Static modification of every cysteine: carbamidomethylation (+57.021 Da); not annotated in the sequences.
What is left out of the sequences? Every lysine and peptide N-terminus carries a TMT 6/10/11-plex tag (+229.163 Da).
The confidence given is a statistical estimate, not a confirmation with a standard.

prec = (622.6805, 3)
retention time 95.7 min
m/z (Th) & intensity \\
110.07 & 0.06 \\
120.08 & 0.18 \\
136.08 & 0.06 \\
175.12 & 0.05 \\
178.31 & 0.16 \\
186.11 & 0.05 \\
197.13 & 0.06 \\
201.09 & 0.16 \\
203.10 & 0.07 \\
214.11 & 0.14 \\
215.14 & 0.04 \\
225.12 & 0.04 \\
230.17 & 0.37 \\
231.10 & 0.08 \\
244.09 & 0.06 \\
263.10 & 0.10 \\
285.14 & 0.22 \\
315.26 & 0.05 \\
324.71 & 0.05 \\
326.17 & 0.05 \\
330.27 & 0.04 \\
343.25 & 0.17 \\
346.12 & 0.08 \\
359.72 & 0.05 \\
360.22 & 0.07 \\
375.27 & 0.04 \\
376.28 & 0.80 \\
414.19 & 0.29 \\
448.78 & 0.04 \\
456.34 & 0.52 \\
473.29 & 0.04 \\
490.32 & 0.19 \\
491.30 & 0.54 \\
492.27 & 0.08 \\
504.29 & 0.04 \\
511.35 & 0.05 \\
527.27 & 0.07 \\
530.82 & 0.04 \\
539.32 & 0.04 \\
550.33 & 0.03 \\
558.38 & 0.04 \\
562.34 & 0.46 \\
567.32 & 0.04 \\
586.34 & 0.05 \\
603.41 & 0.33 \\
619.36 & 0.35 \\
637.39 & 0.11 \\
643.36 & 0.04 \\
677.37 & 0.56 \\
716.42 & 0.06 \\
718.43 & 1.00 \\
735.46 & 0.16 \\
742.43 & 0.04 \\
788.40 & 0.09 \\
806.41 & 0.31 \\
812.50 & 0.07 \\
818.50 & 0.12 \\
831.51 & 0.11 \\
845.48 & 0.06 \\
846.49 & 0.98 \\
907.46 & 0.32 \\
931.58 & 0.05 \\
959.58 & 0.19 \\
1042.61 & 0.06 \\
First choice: LIFDQLTEDADK
Assignment confidence: 99%
Alternative assignments: none in contention
Formula: C78[13C]8H138N16[15N]2O27 | Monoisotopic mass: 1865.0188 Da | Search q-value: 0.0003
Assignments: 120.08: Imm-F | 197.13: internal-LT-H2O | 203.10: internal-TE-CO | 215.14: internal-LT | 230.17: cleaved tag | 231.10: internal-TE | 244.09: internal-DQ | 263.10: internal-FD | 315.26: a1 | 343.25: b1 | 346.12: internal-TED | 376.28: y1 | 456.34: b2 | 473.29: y2-H2O | 491.30: y2 | 562.34: y3 | 603.41: b3 | 677.37: y4 | 718.43: b4 | 788.40: y5-H2O | 806.41: y5 | 818.50: a5 | 846.49: b5 | 907.46: y6 | 931.58: a6 | 959.58: b6 | 1042.61: b7-H2O

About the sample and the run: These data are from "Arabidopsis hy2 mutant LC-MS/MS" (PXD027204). Source organism: Arabidopsis thaliana. Recorded for this sample: strain: Col-4; material: seedlings; genotype: wild type; medium: half-strength Murashige and Skoog, 1% sucrose, agar; fraction: 5. The peptides come from proteins digested with trypsin. The spectra come from Orbitrap Fusion Lumos, and fragmentation was by HCD.